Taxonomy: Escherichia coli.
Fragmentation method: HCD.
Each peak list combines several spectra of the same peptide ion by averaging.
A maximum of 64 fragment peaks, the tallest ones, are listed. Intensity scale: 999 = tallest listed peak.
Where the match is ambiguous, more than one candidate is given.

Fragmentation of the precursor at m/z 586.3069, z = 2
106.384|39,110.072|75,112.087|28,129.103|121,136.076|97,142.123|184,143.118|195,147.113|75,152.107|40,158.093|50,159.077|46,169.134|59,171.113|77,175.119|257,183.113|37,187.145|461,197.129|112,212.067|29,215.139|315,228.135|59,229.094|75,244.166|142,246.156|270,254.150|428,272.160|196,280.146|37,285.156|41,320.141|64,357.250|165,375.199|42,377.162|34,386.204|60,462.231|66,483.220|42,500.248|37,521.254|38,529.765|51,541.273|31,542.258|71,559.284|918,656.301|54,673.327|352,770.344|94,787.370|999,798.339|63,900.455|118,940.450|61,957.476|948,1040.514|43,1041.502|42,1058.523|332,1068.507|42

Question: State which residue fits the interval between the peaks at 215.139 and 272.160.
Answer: A difference of 57.021 is observed; it matches glycine (G), residue mass 57.021.

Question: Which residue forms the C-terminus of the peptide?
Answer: The residue is arginine (R).

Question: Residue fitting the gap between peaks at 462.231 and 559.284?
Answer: Observed difference: 97.053. Matching residue: proline (P). Residue mass: 97.053.

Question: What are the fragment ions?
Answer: immonium R-NH3 at 112.09; int GI-CO at 143.12; y1-NH3 at 158.09; int TG at 159.08; int GI at 171.11; y1 at 175.12; a2 at 187.15; b2-H2O at 197.13; b2 at 215.14; int IN at 228.14; int NN at 229.09; a3 at 244.17; y2 at 246.16; b3-H2O at 254.15; b3 at 272.16; y5++ at 280.15; int GIN at 285.16; y3 at 375.20; int TGIN at 386.20; y4 at 462.23; y10-NH3++ at 521.25; y10++ at 529.77; y5-H2O at 541.27; y5-NH3 at 542.26; y5 at 559.28; y6-NH3 at 656.30; y6 at 673.33; y7-NH3 at 770.34; y7 at 787.37; y8 at 900.46; y9-NH3 at 940.45; y9 at 957.48; y10-H2O at 1040.51; y10-NH3 at 1041.50; y10 at 1058.52

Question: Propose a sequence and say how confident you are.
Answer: ITGINNPSEAR (confident)

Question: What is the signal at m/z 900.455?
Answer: That's y8 at m/z 900.455, in other words the last 8 residues (INNPSEAR), charge 1+.

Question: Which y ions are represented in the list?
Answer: y1, y2, y3, y4, y5, y6, y7, y8, y9 and y10.

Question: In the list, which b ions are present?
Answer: b2 and b3.

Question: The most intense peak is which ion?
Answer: m/z 787.370 = y7; the last 7 residues (NNPSEAR), charge 1+.